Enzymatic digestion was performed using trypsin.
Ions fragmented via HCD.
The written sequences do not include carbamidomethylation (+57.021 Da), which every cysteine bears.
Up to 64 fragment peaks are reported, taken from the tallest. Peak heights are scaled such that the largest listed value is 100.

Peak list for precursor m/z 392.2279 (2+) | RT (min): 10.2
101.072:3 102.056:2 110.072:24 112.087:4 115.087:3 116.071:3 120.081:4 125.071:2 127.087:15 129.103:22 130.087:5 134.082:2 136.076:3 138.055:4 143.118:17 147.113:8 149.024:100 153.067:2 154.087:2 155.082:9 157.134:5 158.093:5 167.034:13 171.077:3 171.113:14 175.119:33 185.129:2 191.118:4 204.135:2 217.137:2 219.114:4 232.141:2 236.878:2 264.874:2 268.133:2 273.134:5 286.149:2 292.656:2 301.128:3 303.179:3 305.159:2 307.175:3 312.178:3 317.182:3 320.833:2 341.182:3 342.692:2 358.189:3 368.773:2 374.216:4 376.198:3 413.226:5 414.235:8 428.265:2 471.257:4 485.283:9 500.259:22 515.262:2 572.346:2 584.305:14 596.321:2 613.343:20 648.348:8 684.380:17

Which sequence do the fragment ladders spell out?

The precursor ion (m/z 392.2279, charge 2+) has a neutral mass of 782.441 Da.

Reading from the C-terminal end, the y series starts at water plus a proton (19.018):
y1 175.119: +156.101 = R
y2 312.178: +137.059 = H
y3 413.226: +101.048 = T
y4 500.259: +87.033 = S
y5 613.343: +113.084 = L/I
y6 684.380: +71.037 = A
Delta (MH+ - last y): 99.07 = V

The matching sequence is VALSTHR, which has a calculated mass of 782.440 Da. The mass differences alone cannot distinguish L from I.

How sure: very high, 99%
Annotated peaks: H immonium (110.072) | R-NH3 immonium (112.087) | a2 (143.118) | y1-NH3 (158.093) | b2 (171.113) | y1 (175.119) | y5++ (307.175) | y2 (312.178) | y6++ (342.692) | y3 (413.226) | y4 (500.259) | y5-NH3 (596.321) | y5 (613.343) | y6 (684.380)